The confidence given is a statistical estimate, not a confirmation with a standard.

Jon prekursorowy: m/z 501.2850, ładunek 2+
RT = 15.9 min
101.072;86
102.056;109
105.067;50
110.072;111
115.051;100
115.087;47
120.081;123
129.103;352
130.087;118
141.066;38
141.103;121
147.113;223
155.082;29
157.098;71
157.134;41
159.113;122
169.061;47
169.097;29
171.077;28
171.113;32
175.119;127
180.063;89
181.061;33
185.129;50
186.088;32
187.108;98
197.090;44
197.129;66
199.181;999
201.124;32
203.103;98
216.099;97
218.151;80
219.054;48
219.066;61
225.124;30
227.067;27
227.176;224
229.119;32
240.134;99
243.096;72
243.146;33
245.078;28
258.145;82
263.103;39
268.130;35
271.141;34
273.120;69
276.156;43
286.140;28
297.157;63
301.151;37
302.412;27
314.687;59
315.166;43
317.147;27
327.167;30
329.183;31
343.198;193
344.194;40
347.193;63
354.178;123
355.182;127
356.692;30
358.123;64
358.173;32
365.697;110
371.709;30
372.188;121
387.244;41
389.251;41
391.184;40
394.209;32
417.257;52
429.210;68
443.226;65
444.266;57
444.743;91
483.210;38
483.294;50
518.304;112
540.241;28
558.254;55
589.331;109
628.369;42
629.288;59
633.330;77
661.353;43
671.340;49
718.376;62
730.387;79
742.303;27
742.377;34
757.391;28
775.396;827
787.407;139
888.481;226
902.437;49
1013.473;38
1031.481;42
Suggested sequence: ILGEK(+114.04)EAK, secure
Molecular formula: C43H76N12O15
Calculated mass: 1000.5553 Da
Explained intensity: 43%
Protein: E3 ubiquitin-protein ligase TRIM21 (TRIM21, P19474)
Organism: Homo sapiens
Neutral mass: 1000.555 Da
Stretches of unproven order: none
Matched peaks: Imm-E at 102.056 | y1-H2O at 129.103 | y1-NH3 at 130.087 | y1 at 147.113 | a2 at 199.181 | y2-NH3 at 201.124 | y2 at 218.151 | b2 at 227.176 | y3-H2O at 329.183 | y3 at 347.193 | internal GEK(+114.04) at 429.210 | internal K(+114.04)EA at 443.226 | y7^2+ at 444.743 | internal GEK(+114.04)E at 558.254 | y4 at 589.331 | y5 at 718.376 | y6-H2O at 757.391 | y6 at 775.396 | y7 at 888.481

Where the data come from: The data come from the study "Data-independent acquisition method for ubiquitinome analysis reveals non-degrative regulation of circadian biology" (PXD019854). Derived from Homo sapiens. Experimental condition: strain: U2OS; material: cells; treatment: MG132 (proteasome inhibitor); dose: 10 µM; time: 4 h; medium: DMEM with 10% fetal bovine serum; extract: diGly (K-ε-GG) antibody enrichment; fraction: pool P2. Proteolytic enzyme: trypsin. Fragment spectra were generated by HCD and measured on Q Exactive.